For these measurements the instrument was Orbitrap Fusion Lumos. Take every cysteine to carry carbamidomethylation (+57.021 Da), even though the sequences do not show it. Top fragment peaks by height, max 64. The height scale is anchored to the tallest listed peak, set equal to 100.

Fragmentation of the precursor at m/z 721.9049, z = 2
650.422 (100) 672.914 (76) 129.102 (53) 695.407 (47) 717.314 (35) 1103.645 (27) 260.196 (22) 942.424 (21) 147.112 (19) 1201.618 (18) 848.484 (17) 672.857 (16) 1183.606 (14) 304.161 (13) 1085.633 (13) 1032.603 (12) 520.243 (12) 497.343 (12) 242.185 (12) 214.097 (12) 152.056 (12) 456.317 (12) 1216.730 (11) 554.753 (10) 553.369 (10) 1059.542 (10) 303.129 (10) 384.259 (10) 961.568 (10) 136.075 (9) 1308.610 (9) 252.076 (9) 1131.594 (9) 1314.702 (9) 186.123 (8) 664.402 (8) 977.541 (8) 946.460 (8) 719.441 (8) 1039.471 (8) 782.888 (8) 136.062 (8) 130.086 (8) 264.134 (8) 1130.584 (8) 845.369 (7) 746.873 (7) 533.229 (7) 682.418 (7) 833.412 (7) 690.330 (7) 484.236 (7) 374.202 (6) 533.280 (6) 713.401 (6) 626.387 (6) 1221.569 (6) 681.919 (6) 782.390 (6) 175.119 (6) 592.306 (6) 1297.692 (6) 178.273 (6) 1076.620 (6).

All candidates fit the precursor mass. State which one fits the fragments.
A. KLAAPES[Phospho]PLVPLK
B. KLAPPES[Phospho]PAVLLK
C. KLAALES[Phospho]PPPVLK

The answer is C. Number of matched b and y ions: 11 for A, 8 for B and 16 for C.

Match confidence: 99%
Peaks accounted for: 129.10 y1-H2O | 130.09 y1-NH3 | 147.11 y1 | 242.19 b2 | 260.20 y2 | 384.26 b4 | 456.32 y4 | 497.34 b5 | 553.37 y5 | 592.31 b11(2+) | 626.39 b6 | 650.42 y6 | 672.91 p-H3PO4(2+) | 695.41 b7-H3PO4 | 719.44 y7-H3PO4 | 848.48 y8-H3PO4 | 946.46 y8 | 961.57 y9-H3PO4 | 1032.60 y10-H3PO4 | 1059.54 y9 | 1085.63 b11-H3PO4 | 1103.65 y11-H3PO4 | 1130.58 y10 | 1131.59 y10 13C | 1183.61 b11 | 1201.62 y11 | 1216.73 y12-H3PO4 | 1314.70 y12